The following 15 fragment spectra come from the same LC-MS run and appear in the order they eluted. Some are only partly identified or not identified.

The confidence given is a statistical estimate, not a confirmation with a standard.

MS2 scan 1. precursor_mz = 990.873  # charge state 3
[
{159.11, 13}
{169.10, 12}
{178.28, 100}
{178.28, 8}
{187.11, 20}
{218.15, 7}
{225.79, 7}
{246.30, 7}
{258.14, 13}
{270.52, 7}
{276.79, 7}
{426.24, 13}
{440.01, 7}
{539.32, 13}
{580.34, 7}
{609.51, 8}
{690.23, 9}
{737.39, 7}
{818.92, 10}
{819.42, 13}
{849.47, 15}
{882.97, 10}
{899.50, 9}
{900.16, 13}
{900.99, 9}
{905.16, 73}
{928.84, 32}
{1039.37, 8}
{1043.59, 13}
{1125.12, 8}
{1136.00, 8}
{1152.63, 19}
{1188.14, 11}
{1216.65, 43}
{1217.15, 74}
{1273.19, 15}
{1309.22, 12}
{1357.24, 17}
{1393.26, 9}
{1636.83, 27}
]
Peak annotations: 159.11 = a2 | 169.10 = b2-H2O | 187.11 = b2 | 218.15 = y2 | 258.14 = b3 | 426.24 = b5 | 539.32 = b6 | 818.92 = y15^2+ | 819.42 = y15^2+ 13C | 849.47 = b18^2+ | 882.97 = y16^2+ | 905.16 = y27^3+ | 928.84 = y28^3+ | 1043.59 = y10 | 1152.63 = y22^2+ | 1188.14 = y23^2+ | 1216.65 = y24^2+ | 1217.15 = y24^2+ 13C | 1273.19 = y25^2+ | 1357.24 = y27^2+ | 1636.83 = y15
Ranking:
* SVAPALGAGNGVVLKPHEETPIC[+71.0371]GGTLIAK: 90%
Source protein: Benzaldehyde dehydrogenase YfmT (yfmT, O06478)
Protein positions: 163-192

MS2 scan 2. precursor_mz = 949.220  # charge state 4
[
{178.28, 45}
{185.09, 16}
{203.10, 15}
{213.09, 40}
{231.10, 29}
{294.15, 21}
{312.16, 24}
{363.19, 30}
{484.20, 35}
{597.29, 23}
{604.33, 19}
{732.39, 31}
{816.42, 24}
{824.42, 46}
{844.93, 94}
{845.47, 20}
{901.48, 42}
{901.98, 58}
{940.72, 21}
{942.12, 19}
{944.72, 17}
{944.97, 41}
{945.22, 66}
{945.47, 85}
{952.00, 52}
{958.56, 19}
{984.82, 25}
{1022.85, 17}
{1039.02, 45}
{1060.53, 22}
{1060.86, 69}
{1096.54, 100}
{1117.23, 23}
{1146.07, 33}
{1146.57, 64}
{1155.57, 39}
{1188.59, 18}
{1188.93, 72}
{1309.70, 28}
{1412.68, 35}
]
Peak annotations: 203.10 = a2 | 213.09 = b2-H2O | 231.10 = b2 | 312.16 = b3-H2O | 363.19 = y3 | 484.20 = b5-H2O | 597.29 = b6-H2O | 604.33 = y5 | 732.39 = y6 | 816.42 = y15^2+ | 824.42 = b8-H2O | 844.93 = y16^2+ | 845.47 = y7 | 901.48 = y17^2+ | 901.98 = y17^2+ 13C | 942.12 = y26^3+ | 944.72 = parent-H2O^4+ | 944.97 = parent-NH3^4+ | 945.22 = parent-NH3^4+ 13C | 945.47 = parent-NH3^4+ 13C2 | 952.00 = y18^2+ | 958.56 = y8 | 984.82 = y27^3+ | 1039.02 = y19^2+ | 1060.53 = y29^3+ | 1060.86 = y29^3+ 13C | 1096.54 = y20^2+ | 1117.23 = y31^3+ | 1146.07 = y21^2+ | 1146.57 = y21^2+ 13C | 1155.57 = y32^3+ | 1188.59 = y33^3+ | 1188.93 = y33^3+ 13C | 1309.70 = y11 | 1412.68 = y26^2+
Ranking:
* ETVDGLNIKPDGTYVDC[+71.0371]TLGGAGHSTYLLQQLSEK: 90%
Source protein: Ribosomal RNA small subunit methyltransferase H (rsmH, Q07876)
Protein positions: 11-45

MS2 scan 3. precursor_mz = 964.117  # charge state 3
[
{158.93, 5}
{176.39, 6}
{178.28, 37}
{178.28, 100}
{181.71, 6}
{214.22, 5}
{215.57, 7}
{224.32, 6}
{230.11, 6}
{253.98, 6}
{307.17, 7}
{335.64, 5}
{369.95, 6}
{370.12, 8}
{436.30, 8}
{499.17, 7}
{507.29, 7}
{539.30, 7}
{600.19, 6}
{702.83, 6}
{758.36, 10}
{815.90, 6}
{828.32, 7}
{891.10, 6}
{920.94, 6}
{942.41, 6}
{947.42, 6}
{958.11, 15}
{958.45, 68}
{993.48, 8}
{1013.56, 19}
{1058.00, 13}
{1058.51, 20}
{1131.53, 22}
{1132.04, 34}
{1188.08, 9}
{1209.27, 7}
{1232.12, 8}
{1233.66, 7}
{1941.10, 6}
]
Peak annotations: 230.11 = a2 | 370.12 = b3-NH3 | 499.17 = b4-NH3 | 507.29 = y8^2+ | 758.36 = y12^2+ | 958.11 = parent-H2O^3+ | 958.45 = parent-NH3^3+ | 993.48 = y16^2+ | 1013.56 = y8 | 1058.00 = y17^2+ | 1058.51 = y17^2+ 13C | 1131.53 = y18^2+ | 1132.04 = y18^2+ 13C | 1188.08 = y19^2+
Ranking:
* QEEELFEDELLEEEDPREELIEK: 90%
Bonds covered: 6 of 22
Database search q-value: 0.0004
Source protein: Segregation and condensation protein A (scpA, P35154)
Protein positions: 78-100

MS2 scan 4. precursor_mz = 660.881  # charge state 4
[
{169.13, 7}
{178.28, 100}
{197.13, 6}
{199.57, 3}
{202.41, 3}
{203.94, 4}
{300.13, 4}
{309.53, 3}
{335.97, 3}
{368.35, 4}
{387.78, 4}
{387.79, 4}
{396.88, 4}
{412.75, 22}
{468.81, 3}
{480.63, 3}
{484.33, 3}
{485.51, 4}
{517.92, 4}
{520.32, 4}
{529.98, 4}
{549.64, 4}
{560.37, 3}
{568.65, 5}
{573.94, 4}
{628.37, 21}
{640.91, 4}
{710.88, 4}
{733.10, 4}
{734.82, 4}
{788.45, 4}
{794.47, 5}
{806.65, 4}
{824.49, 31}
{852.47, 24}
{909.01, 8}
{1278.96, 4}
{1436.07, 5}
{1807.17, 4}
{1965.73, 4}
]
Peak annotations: 412.75 = y8^2+ | 549.64 = b16^3+ | 568.65 = b17^3+ | 628.37 = y6 | 788.45 = b15^2+ | 824.49 = y8 | 852.47 = b17^2+ | 909.01 = b18^2+
Ranking:
* ILADLGHTDKIVIADAGLPVPDGVLK: 60%

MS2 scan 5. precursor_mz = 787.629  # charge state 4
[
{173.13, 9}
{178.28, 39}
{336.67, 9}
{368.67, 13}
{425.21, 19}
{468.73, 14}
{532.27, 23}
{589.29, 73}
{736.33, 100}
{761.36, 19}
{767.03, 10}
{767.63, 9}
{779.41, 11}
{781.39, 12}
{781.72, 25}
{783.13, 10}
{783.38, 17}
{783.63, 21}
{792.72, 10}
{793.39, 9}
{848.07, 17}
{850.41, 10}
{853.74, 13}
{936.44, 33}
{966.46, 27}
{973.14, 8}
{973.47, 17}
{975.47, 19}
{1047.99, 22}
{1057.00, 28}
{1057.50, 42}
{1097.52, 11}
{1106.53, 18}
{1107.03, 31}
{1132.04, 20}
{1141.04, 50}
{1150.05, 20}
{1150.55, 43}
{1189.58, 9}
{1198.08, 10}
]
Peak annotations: 336.67 = y8-CH4SO^2+ | 368.67 = y8^2+ | 425.21 = y9^2+ | 468.73 = y10^2+ | 532.27 = y6 | 589.29 = y7 | 736.33 = y8 | 767.03 = b20^3+ | 783.13 = parent-H2O^4+ | 783.38 = parent-H2O^4+ 13C | 783.63 = parent-H2O^4+ 13C2 | 853.74 = b22^3+ | 936.44 = y10 | 966.46 = b17-H2O^2+ | 973.14 = y27^3+ | 973.47 = y27^3+ 13C | 975.47 = b17^2+ | 1047.99 = b18-H2O^2+ | 1057.00 = b18^2+ | 1057.50 = b18^2+ 13C | 1097.52 = b19-H2O^2+ | 1106.53 = b19^2+ | 1107.03 = b19^2+ 13C | 1141.04 = b20-H2O^2+ | 1150.05 = b20^2+ | 1150.55 = b20^2+ 13C | 1198.08 = b21-NH3^2+
Ranking:
* ETFDVLHSIDLDIHQGEYVSIM(ox)GPSGSGK: 90%
Bonds covered: 8 of 28
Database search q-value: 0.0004
Source protein: Uncharacterized ABC transporter ATP-binding protein YknY (yknY, O31711)
Protein positions: 16-44

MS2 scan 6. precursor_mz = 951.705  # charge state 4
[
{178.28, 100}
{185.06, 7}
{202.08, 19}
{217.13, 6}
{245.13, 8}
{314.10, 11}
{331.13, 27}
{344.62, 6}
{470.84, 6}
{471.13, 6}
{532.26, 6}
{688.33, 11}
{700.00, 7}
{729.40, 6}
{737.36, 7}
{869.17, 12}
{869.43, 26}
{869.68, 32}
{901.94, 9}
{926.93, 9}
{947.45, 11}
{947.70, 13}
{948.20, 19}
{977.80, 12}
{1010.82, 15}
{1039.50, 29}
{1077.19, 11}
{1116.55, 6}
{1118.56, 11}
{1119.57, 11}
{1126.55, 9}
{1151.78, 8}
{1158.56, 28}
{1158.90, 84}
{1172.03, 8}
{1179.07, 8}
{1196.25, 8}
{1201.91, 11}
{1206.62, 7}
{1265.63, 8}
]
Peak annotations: 185.06 = b2-NH3 | 202.08 = b2 | 314.10 = b3-NH3 | 331.13 = b3 | 688.33 = b6 | 869.17 = y31^4+ | 869.43 = y31^4+ 13C | 869.68 = y31^4+ 13C2 | 947.45 = b25^3+ | 1039.50 = y28^3+ | 1077.19 = y29^3+ | 1118.56 = y11 | 1119.57 = y11 13C | 1158.56 = y31^3+ | 1158.90 = y31^3+ 13C | 1265.63 = y12
Ranking:
* SNEPFISVNC[+71.0371]STHSEETLIHELFGPNGNTGVFQK: 60%

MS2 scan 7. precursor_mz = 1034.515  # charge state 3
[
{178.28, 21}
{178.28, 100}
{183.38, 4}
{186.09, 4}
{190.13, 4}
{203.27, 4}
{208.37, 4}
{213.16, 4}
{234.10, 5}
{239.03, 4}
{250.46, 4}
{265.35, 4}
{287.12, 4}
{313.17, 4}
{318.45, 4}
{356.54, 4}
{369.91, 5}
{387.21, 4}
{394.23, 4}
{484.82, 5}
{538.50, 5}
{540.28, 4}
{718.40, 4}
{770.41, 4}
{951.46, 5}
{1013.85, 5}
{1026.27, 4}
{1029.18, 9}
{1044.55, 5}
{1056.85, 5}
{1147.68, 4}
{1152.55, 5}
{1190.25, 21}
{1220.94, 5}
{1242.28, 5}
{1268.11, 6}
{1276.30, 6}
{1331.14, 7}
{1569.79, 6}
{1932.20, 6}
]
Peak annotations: 213.16 = b2 | 951.46 = y16^2+ | 1152.55 = y20^2+ | 1331.14 = y23^2+
Ranking:
* LVEVQQTSAMLTTFNEVDM(ox)TAVM(ox)NLRK: 45%
* LVEVQQTSAM(ox)LTTFNEVDM(ox)TAVMNLRK: 10%
Same sequence; the site is what is uncertain.

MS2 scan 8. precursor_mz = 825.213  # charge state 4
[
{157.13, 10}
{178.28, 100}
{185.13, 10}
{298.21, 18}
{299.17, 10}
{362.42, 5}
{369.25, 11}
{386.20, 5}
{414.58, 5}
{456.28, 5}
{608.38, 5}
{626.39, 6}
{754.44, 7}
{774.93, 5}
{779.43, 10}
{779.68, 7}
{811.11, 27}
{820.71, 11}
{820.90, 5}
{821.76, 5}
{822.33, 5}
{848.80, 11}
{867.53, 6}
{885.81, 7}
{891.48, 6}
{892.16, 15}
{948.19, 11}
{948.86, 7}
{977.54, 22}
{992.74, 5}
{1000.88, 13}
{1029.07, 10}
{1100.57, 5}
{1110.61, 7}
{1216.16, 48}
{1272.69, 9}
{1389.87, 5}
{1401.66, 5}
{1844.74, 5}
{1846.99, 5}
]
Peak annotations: 157.13 = a2 | 185.13 = b2 | 298.21 = b3 | 299.17 = int(GIQ) | 369.25 = b4 | 386.20 = int(SGIQ) | 456.28 = b5 | 608.38 = b7-H2O | 626.39 = b7 | 754.44 = b8 | 811.11 = y23^3+ | 820.71 = parent-H2O^4+ | 848.80 = y24^3+ | 867.53 = b9 | 891.48 = y25^3+ | 948.19 = y27^3+ | 1000.88 = y29^3+ | 1029.07 = y20^2+ | 1110.61 = y21^2+ | 1216.16 = y23^2+ | 1272.69 = y24^2+
Ranking:
* ALIASGIQIPNYGSVLLTVADKDKEEGLAIAK: 90%
Bonds covered: 9 of 31
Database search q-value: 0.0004
Source protein: Carbamoyl phosphate synthase pyrimidine-specific large chain (pyrAB, P25994)
Protein positions: 924-955

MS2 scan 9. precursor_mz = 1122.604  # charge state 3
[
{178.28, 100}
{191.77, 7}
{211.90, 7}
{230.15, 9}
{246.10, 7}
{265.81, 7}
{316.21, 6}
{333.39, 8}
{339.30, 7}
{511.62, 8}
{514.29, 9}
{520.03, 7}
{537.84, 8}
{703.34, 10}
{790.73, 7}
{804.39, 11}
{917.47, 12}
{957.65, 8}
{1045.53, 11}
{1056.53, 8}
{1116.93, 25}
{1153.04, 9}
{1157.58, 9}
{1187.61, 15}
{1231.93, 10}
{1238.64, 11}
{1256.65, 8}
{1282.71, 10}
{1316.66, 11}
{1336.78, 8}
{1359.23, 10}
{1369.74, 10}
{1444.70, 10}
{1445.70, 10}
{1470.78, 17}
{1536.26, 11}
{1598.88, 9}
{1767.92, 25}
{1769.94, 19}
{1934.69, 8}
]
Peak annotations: 514.29 = b5 | 703.34 = y6 | 804.39 = y7 | 917.47 = y8 | 1045.53 = y9 | 1056.53 = b9 | 1116.93 = parent-NH3^3+ | 1157.58 = b10 | 1187.61 = y11 | 1238.64 = b11-H2O | 1256.65 = b11 | 1369.74 = b12 | 1444.70 = y13 | 1445.70 = y13 13C | 1470.78 = b13 | 1598.88 = b14 | 1767.92 = y16
Ranking:
* EALISHYEITVLTKPLLEQAAQLTGNDELR: 90%
Bonds covered: 13 of 29
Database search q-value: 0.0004
Source protein: Sulfite reductase [NADPH] flavoprotein alpha-component (cysJ, O32214)
Protein positions: 316-345

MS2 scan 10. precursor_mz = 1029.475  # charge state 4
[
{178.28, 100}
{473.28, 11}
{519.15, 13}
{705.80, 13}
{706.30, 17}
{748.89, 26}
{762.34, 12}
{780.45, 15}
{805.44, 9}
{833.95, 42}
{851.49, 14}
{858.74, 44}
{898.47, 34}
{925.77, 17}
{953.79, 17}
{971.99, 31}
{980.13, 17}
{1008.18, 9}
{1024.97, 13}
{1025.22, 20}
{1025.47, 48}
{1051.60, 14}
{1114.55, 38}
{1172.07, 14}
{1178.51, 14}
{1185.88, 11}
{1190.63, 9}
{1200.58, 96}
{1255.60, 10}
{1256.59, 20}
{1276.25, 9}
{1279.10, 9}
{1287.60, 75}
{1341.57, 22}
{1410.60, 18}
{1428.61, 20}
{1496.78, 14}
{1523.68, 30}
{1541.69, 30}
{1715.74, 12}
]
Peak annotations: 473.28 = y4 | 705.80 = b12-H2O^2+ | 706.30 = b12-H2O^2+ 13C | 748.89 = y15^2+ | 762.34 = b13-H2O^2+ | 780.45 = y7 | 805.44 = y16^2+ | 833.95 = y17^2+ | 851.49 = y8 | 858.74 = y25^3+ | 898.47 = y18^2+ | 971.99 = y19^2+ | 1024.97 = parent-H2O^4+ | 1025.22 = parent-NH3^4+ | 1025.47 = parent-NH3^4+ 13C | 1051.60 = y10 | 1114.55 = y22^2+ | 1172.07 = y23^2+ | 1178.51 = b10 | 1200.58 = y24^2+ | 1255.60 = y25-CH4SO^2+ | 1287.60 = y25^2+ | 1341.57 = b11 | 1410.60 = b12-H2O | 1428.61 = b12 | 1496.78 = y15 | 1523.68 = b13-H2O | 1541.69 = b13 | 1715.74 = b14
Ranking:
* DSFNVVDHYTYSIC[+71.0371]GDGDLM[+15.9949]EGISSEAASLAGHLQLGR: 90%
Source protein: Transketolase (tkt, P45694)
Protein positions: 141-178

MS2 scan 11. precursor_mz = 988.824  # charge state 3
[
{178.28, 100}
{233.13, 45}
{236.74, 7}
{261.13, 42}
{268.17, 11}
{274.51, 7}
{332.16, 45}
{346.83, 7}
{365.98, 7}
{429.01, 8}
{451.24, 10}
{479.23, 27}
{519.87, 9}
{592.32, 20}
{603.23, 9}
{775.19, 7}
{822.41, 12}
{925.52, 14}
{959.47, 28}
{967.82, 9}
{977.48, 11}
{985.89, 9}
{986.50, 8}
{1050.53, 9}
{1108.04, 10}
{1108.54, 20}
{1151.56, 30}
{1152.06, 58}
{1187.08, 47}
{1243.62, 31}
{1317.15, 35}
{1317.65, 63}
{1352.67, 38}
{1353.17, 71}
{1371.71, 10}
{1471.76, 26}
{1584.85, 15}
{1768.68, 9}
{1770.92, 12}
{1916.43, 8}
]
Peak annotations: 233.13 = a2 | 261.13 = b2 | 268.17 = b3-CH4SO | 332.16 = b3 | 451.24 = a4 | 479.23 = b4 | 592.32 = b5 | 822.41 = y8 | 959.47 = y9 | 1050.53 = y19^2+ | 1108.04 = y20^2+ | 1108.54 = y20^2+ 13C | 1151.56 = y21^2+ | 1152.06 = y21^2+ 13C | 1187.08 = y22^2+ | 1243.62 = y23^2+ | 1317.15 = y24^2+ | 1317.65 = y24^2+ 13C | 1352.67 = y25^2+ | 1353.17 = y25^2+ 13C | 1471.76 = y14 | 1584.85 = y15 | 1770.92 = y16
Ranking:
* M(ox)IAFLASDEAEWITGQIIHSEGGFIRG: 90%
Bonds covered: 12 of 26
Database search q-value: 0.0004
Source protein: Uncharacterized oxidoreductase YjdA (yjdA, O31642)
Protein positions: 225-251

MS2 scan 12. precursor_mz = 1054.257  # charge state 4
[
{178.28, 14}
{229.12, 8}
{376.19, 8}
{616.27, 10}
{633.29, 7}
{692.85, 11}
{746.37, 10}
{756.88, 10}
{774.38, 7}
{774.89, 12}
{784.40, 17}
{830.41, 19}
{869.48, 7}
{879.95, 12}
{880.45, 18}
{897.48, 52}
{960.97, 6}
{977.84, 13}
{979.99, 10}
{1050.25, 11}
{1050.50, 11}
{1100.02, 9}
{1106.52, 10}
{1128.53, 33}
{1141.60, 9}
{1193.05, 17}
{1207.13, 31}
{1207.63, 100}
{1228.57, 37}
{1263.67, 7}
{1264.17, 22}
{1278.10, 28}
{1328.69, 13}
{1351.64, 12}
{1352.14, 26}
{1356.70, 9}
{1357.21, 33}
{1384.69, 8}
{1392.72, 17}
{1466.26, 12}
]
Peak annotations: 229.12 = int(LD) | 616.27 = int(PFNEQ) | 692.85 = b12^2+ | 756.88 = b13^2+ | 784.40 = b7 | 830.41 = b14^2+ | 869.48 = a8 | 879.95 = b15^2+ | 880.45 = b8-NH3 | 897.48 = b8 | 960.97 = y17^2+ | 979.99 = b17^2+ | 1100.02 = y19^2+ | 1106.52 = y29^3+ | 1128.53 = y20^2+ | 1141.60 = b10 | 1193.05 = y21^2+ | 1228.57 = y22^2+ | 1278.10 = y23^2+ | 1351.64 = y24^2+ | 1352.14 = y24^2+ 13C | 1384.69 = b12
Ranking:
* RALEEANLPFNEQFVAEGDYTYDSGLEALQHLMSLDK: 90%
Bonds covered: 11 of 36
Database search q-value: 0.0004
Source protein: Catabolite control protein A (ccpA, P25144)
Protein positions: 203-239

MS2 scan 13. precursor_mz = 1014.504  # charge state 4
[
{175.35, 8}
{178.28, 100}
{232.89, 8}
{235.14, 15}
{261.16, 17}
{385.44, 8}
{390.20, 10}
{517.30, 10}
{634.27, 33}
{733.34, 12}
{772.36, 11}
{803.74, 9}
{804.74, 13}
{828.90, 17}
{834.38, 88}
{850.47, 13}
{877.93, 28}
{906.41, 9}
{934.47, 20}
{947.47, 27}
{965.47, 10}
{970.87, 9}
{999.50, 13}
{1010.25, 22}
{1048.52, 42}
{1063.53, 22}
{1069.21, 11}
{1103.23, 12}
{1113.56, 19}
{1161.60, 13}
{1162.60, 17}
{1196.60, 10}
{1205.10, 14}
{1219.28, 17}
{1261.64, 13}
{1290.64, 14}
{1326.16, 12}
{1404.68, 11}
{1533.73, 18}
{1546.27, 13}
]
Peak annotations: 235.14 = a2 | 261.16 = y2 | 390.20 = y3 | 634.27 = y5 | 733.34 = y6 | 834.38 = y7 | 877.93 = b17^2+ | 934.47 = b18^2+ | 947.47 = y8 | 1010.25 = parent-NH3^4+ | 1048.52 = y9 | 1161.60 = y10 | 1162.60 = y10 13C | 1205.10 = b23^2+ | 1261.64 = b24^2+ | 1290.64 = y11 | 1326.16 = b25^2+ | 1404.68 = y12 | 1533.73 = y13 | 1546.27 = b29-NH3^2+
Ranking:
* VYGDDGGQLPPKEADIVIEQVNAIENELTITVDEENK: 90%
Bonds covered: 14 of 36
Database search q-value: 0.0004
Source protein: Phosphoglucomutase (pgcA, P18159)
Protein positions: 157-193

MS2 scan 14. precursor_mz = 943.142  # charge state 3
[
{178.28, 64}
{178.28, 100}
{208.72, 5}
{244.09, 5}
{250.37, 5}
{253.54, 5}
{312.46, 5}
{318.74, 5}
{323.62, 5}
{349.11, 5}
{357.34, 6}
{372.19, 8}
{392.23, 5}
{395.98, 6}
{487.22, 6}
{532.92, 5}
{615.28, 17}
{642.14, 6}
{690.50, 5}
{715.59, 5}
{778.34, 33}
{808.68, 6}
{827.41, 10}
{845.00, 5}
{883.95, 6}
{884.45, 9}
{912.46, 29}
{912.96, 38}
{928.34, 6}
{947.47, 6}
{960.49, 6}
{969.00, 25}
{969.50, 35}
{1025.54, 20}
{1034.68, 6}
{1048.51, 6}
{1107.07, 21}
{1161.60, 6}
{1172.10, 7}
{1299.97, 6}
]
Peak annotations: 372.19 = b3 | 487.22 = b4 | 615.28 = b5 | 778.34 = b6 | 827.41 = y15^2+ | 883.95 = y16^2+ | 884.45 = y16^2+ 13C | 912.46 = y17^2+ | 912.96 = y17^2+ 13C | 960.49 = y18-NH3^2+ | 969.00 = y18^2+ | 969.50 = y18^2+ 13C | 1025.54 = y19^2+
Ranking:
* (pyro)-QFIDQYIIGLNVQHAVAGFDFTYGK: 90%
Bonds covered: 8 of 24
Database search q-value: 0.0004
Source protein: Bifunctional riboflavin kinase/FMN adenylyltransferase (ribC, P54575)
Protein positions: 109-133

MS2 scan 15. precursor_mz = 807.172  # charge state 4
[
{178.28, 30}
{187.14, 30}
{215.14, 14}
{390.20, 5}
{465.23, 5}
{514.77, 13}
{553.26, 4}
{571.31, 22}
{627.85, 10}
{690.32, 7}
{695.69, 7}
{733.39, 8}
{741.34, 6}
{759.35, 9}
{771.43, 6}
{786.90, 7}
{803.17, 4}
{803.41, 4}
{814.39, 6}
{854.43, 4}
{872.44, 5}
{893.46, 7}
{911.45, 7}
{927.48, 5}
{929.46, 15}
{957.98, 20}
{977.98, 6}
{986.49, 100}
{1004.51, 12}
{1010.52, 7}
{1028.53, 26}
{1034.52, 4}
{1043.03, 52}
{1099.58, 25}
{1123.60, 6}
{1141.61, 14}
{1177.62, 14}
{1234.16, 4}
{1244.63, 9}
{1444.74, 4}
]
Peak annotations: 187.14 = a2 | 215.14 = b2 | 390.20 = y4 | 553.26 = y5 | 690.32 = y6 | 695.69 = y19^3+ | 733.39 = y20^3+ | 741.34 = b8-H2O | 759.35 = b8 | 786.90 = y14^2+ | 803.41 = y7 | 854.43 = b9-H2O | 872.44 = b9 | 893.46 = y16^2+ | 911.45 = b10-H2O | 929.46 = b10 | 957.98 = y17^2+ | 977.98 = y18-NH3^2+ | 986.49 = y18^2+ | 1004.51 = y29^3+ | 1010.52 = b11-H2O | 1028.53 = b11 | 1034.52 = y19-NH3^2+ | 1043.03 = y19^2+ | 1099.58 = y20^2+ | 1123.60 = b12-H2O | 1141.61 = b12 | 1177.62 = y22^2+ | 1234.16 = y23^2+ | 1244.63 = y11 | 1444.74 = y13
Ranking:
* TISGDGEVIGVLIGENVQSIAQELIHYGADK: 99%
Bonds covered: 16 of 30
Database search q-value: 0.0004
Source protein: Electron transfer flavoprotein subunit alpha (etfA, P94551)
Protein positions: 29-59

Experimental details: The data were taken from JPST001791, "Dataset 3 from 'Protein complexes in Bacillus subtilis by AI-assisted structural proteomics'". Species sampled: Bacillus subtilis subsp. subtilis str. 168. In-cell crosslinking mass spectrometry with the cleavable crosslinker DSSO was used to map protein-protein interactions in Bacillus subtilis. For this dataset the soluble proteome of crosslinked cells was separated by protein size exclusion chromatography into pools, each digested, with crosslinked peptides enriched and fractionated by cation exchange and peptide size exclusion chromatography before LC-MS; results were used to validate AlphaFold-Multimer models. The sample: strain: 168; material: cells, soluble proteome; treatment: in-cell crosslinking with DSSO; extract: crosslinked peptides enriched by cation exchange and size exclusion chromatography. Cleavage enzyme: trypsin. Source instrument: Orbitrap Fusion Lumos.